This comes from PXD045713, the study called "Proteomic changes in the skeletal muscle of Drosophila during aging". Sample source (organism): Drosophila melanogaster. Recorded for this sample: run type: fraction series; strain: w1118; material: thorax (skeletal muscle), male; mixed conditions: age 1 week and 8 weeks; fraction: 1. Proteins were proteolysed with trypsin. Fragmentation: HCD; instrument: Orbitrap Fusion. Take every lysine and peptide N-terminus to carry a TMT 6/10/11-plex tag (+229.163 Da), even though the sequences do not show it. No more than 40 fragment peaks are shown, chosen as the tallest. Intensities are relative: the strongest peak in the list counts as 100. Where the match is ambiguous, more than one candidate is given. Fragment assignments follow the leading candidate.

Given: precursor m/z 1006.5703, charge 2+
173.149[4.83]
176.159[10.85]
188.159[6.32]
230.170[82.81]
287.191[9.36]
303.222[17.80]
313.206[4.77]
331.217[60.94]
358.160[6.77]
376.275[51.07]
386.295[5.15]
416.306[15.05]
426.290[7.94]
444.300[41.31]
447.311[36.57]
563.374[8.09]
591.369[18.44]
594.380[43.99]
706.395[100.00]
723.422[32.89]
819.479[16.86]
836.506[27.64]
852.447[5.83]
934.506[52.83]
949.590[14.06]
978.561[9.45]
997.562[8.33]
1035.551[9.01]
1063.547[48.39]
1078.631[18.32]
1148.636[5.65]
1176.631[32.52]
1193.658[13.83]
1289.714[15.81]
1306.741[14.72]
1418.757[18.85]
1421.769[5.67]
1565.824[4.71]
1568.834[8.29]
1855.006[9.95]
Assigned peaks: 230.170 -> cleaved tag | 303.222 -> a1 | 331.217 -> b1 | 358.160 -> IDE internal | 376.275 -> y1 | 416.306 -> a2 | 426.290 -> b2-H2O | 444.300 -> b2 | 447.311 -> y2 | 563.374 -> a3 | 591.369 -> b3 | 594.380 -> y3 | 706.395 -> b4 | 723.422 -> y4 | 819.479 -> b5 | 836.506 -> y5 | 934.506 -> b6 | 949.590 -> y6 | 997.562 -> p-H2O 2+ | 1035.551 -> a7 | 1063.547 -> b7 | 1078.631 -> y7 | 1148.636 -> a8 | 1176.631 -> b8 | 1193.658 -> y8 | 1289.714 -> b9 | 1306.741 -> y9 | 1418.757 -> b10 | 1421.769 -> y10 | 1565.824 -> b11 | 1568.834 -> y11
Candidate peptides:
* TIFDIDELLEFAK (0.99)
Elemental formula: C89[13C]8H152N16[15N]2O27
Precursor error: -1.1 ppm
Share of listed intensity explained: 93%
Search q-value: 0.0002
From protein: Phosphotriesterase-related protein (CG18473, Q9VHF2)
Taxon: Drosophila melanogaster